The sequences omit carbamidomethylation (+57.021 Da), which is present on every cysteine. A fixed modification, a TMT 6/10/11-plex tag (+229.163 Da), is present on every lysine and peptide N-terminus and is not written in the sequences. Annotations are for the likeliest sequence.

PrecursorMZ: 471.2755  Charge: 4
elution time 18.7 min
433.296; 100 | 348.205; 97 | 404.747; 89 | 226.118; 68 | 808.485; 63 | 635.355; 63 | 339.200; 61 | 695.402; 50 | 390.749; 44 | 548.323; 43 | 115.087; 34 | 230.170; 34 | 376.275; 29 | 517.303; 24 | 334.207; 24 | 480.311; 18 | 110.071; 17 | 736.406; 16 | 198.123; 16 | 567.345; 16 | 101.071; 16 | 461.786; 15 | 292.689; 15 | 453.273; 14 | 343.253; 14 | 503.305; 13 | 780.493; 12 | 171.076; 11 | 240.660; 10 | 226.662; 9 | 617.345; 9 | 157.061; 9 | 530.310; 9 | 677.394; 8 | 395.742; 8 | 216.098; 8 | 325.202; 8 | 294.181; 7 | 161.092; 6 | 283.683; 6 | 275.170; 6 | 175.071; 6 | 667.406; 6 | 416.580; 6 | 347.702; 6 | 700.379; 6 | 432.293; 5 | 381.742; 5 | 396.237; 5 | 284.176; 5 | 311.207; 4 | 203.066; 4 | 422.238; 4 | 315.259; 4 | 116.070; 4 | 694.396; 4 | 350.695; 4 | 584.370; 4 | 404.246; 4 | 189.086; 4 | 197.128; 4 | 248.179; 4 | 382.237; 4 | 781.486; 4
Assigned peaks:
m/z 376.275: y1 +K
m/z 433.296: y2 +G
m/z 548.323: y3 +D
m/z 635.355: y4 +S
m/z 736.406: y5 +T
m/z 343.253: b1 +I
m/z 480.311: b2 +H
m/z 240.660: b2^2
m/z 567.345: b3 +S
m/z 284.176: b3^2
m/z 695.402: b4 +Q
m/z 348.205: b4^2
m/z 808.485: b5 +I
m/z 404.747: b5^2
m/z 453.273: b6^2 +P
m/z 517.303: b7^2 +Q
m/z 530.310: y3-H2O
m/z 617.345: y4-H2O
m/z 275.170: b3-H2O^2
m/z 677.394: b4-H2O
m/z 339.200: b4-H2O^2
m/z 395.742: b5-H2O^2
m/z 396.237: b5-NH3^2
m/z 315.259: a1
m/z 667.406: a4
m/z 780.493: a5
m/z 161.092: int. TS-CO
m/z 171.076: int. TS-H2O
m/z 175.071: int. SD-CO
m/z 189.086: int. TS
m/z 198.123: int. PQ-CO
m/z 203.066: int. SD
m/z 216.098: int. SQ
m/z 226.118: int. PQ
m/z 101.071: Q immonium
m/z 110.071: H immonium
m/z 230.170: tag ion
Call: IHSQIPQITSDGK
Confidence in the match: 0.99
Other candidates: none in contention
Mods: only the fixed ones; Molecular formula: C77[13C]8H142N20[15N]2O25; Calculated mass: 1881.0726 Da; Error: +0.2 ppm; Explained intensity: 79%; From protein: ATP-dependent RNA helicase DDX1 (DDX1, Q90WU3); Organism: Gallus gallus; Observed mass: 1881.073 Da

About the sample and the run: Sample origin: Gallus gallus. Sample details: strain: specific-pathogen-free chicken; material: bursa of Fabricius; fraction: 5. The enzyme used for digestion was trypsin. Instrument and fragmentation method: Q Exactive Plus, HCD.